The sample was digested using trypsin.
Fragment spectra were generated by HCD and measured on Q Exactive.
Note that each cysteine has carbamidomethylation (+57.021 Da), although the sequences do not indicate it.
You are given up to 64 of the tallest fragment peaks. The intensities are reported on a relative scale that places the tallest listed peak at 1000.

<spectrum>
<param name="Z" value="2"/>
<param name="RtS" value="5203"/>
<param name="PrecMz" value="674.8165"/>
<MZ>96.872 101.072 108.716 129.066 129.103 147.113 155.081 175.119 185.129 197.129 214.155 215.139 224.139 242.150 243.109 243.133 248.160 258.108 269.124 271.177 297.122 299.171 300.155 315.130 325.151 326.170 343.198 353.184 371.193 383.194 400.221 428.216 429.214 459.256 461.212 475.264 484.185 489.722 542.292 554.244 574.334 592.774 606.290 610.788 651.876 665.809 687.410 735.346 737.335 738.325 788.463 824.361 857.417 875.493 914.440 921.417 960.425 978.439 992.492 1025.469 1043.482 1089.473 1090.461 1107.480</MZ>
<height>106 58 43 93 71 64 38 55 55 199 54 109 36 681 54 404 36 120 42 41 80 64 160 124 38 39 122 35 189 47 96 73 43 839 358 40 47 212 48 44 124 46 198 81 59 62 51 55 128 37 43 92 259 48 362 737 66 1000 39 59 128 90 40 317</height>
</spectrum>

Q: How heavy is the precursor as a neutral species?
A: 1347.618 Da, where the mass equals 2 times (m/z − 1.00728).

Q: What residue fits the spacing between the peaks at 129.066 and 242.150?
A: Gap 113.084: leucine or isoleucine (L/I), residue mass 113.084.

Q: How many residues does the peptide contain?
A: Residues: 14.

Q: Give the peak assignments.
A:
| m/z | ion |
|---|---|
| 147.113 | y1 |
| 248.160 | y2 |
| 459.256 | y5 |
| 606.290 | y6 |
| 737.335 | y7 |
| 824.361 | y8 |
| 921.417 | y9 |
| 461.212 | y9 2+ |
| 978.439 | y10 |
| 489.722 | y10 2+ |
| 1107.480 | y11 |
| 554.244 | y11 2+ |
| 610.788 | y12 2+ |
| 129.066 | b2 |
| 242.150 | b3 |
| 371.193 | b4 |
| 428.216 | b5 |
| 129.103 | y1-H2O |
| 542.292 | y6-CH4SO |
| 857.417 | y9-CH4SO |
| 429.214 | y9-CH4SO 2+ |
| 914.440 | y10-CH4SO |
| 960.425 | y10-H2O |
| 1043.482 | y11-CH4SO |
| 1089.473 | y11-H2O |
| 1090.461 | y11-NH3 |
| 224.139 | b3-H2O |
| 353.184 | b4-H2O |
| 101.072 | a2 |
| 214.155 | a3 |
| 343.198 | a4 |
| 400.221 | a5 |
| 665.809 | precursor-H2O 2+ |
| 155.081 | GP internal |
| 185.129 | AL internal |
| 215.139 | LE-CO internal |
| 243.133 | LE internal |
| 300.155 | LEG internal |

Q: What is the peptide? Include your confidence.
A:
1. GALEGPSMM[Oxidation]PGGTK	0.98

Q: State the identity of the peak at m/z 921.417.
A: Peak m/z 921.417 -> y9: the last 9 residues (PSMMPGGTK), charge 1+.